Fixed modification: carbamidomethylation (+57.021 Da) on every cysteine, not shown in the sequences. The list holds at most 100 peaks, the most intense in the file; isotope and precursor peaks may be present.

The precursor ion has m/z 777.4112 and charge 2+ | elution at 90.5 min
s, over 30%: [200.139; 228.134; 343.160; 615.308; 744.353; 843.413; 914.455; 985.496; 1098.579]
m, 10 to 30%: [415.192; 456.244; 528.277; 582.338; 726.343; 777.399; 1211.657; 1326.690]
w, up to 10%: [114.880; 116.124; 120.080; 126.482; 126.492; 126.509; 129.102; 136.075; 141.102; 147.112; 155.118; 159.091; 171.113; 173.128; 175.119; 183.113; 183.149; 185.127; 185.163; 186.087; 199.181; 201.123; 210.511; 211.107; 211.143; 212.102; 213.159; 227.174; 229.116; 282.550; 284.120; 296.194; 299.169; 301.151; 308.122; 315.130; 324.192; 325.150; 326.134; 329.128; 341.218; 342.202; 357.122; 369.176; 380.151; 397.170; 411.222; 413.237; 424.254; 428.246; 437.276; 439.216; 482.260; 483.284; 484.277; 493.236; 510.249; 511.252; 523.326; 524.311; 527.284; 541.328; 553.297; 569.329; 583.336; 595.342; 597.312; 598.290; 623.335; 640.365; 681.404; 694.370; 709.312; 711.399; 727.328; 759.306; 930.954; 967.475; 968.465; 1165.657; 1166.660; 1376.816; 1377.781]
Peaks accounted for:
129.102: y1-18
147.112: y1
171.113: int(AV)
173.128: int(SL-28)
183.113: int(SL-18)
185.127: int(LA)
199.181: int(LL-28)
200.139: a2
201.123: int(SL)
211.107: b2-17
227.174: int(LL)
228.134: b2
229.116: int(LD)
301.151: y3-17
325.150: b3-18
326.134: b3-17
342.202: int(LDL)
343.160: b3
413.237: int(DLLA)
415.192: y4
439.216: b4-17
456.244: b4
528.277: y5
569.329: b5
598.290: y6-17
615.308: y6
623.335: b6-17
640.365: b6
694.370: b7-17
711.399: b7
726.343: y7-18
727.328: y7-17
744.353: y7
843.413: y8
914.455: y9
967.475: y10-18
968.465: y10-17
985.496: y10
1098.579: y11
1211.657: y12
1326.690: y13
Interpretation: NLDLLAAVESLD(-h2o)NGK [0.90]
Chemical formula: C67H112N18O24; Calculated monoisotopic mass: 1552.8097 Da; Mass error: -1.2 ppm; Backbone bonds with an ion: 11 of 14; From protein: Aldehyde dehydrogenase (SMACR_08869, A0A8S8ZEQ2); Protein positions: 97-111; Protein's organism: Sordaria macrospora; Measured neutral mass: 1552.808 Da

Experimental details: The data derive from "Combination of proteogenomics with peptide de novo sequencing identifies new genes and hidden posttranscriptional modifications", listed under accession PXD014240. Sample species: Sordaria macrospora. Sample details: strain: R19027 (wild type); genotype: wild type; genome: PRJNA391581; material: mycelium; time: 7 days; medium: BMM liquid medium; method: trypsin digestion, pH 8. Digestion: trypsin.